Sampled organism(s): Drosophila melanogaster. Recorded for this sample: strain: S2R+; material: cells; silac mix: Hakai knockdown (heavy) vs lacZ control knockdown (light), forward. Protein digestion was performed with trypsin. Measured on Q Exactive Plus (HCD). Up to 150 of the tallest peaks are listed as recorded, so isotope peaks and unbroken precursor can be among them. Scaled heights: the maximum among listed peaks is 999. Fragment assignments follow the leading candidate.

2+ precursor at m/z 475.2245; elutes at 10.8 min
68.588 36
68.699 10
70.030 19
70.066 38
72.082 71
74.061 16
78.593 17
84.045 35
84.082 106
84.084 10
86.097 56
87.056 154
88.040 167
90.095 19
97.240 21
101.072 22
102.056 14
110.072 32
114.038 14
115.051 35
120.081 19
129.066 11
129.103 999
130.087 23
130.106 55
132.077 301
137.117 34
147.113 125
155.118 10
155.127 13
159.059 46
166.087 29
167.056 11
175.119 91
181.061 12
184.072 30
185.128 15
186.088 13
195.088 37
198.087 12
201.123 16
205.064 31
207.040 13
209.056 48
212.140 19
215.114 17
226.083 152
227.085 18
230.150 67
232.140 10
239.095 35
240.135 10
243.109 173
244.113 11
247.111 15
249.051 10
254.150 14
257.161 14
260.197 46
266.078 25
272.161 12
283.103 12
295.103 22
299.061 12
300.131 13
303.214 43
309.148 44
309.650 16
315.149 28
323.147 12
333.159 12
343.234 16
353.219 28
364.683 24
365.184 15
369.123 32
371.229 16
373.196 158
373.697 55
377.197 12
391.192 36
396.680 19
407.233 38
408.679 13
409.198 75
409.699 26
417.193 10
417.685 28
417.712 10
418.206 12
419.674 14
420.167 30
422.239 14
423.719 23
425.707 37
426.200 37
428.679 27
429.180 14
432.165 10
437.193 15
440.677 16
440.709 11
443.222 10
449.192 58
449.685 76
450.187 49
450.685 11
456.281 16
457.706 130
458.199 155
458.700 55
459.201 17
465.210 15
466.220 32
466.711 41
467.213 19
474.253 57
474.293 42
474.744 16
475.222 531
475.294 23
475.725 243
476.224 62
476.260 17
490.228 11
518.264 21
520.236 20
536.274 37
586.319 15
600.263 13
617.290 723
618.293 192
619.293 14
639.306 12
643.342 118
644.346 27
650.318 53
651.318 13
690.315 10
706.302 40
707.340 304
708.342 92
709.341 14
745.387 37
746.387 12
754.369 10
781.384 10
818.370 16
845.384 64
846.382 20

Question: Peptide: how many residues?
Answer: The peptide is 8 residues long.

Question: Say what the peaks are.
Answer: 147.113 -> y1 +K | 260.197 -> y2 +L | 407.233 -> y3 +M[Oxidation] | 536.274 -> y4 +E | 650.318 -> y5 +N | 707.340 -> y6 +G | 418.206 -> y7++ +Q | 243.109 -> b2 +NQ | 300.131 -> b3 +G | 129.103 -> y1-H2O | 130.087 -> y1-NH3 | 343.234 -> y3-CH4SO | 518.264 -> y4-H2O | 586.319 -> y5-CH4SO | 643.342 -> y6-CH4SO | 690.315 -> y6-NH3 | 818.370 -> y7-NH3 | 409.198 -> y7-H2O++ | 226.083 -> b2-NH3 | 283.103 -> b3-NH3 | 87.056 -> a1 | 215.114 -> a2 | 466.220 -> precursor-H2O++ | 466.711 -> precursor-NH3++ | 475.222 -> precursor++ | 84.045 -> immonium E-H2O | 84.082 -> immonium K-NH3 | 86.097 -> immonium L/I | 101.072 -> immonium Q | 102.056 -> immonium E | 130.106 -> y1-H2O isotope | 227.085 -> b2-NH3 isotope | 244.113 -> b2 isotope | 409.699 -> y7-H2O++ isotope | 467.213 -> precursor-NH3++ isotope | 475.725 -> precursor++ isotope | 476.224 -> precursor++ 2nd isotope | 644.346 -> y6-CH4SO isotope | 651.318 -> y5 isotope | 708.342 -> y6 isotope | 709.341 -> y6 2nd isotope

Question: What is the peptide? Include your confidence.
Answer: NQGNEM[Oxidation]LK
ID confidence: near certain
Close rivals: none in contention

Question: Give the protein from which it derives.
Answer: protein-serine/threonine phosphatase (PpD3, Q9VH81), residues 54 to 61.

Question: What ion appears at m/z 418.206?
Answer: m/z 418.206 is labelled y7++, which refers to the last 7 residues (QGNEMLK), charge 2+.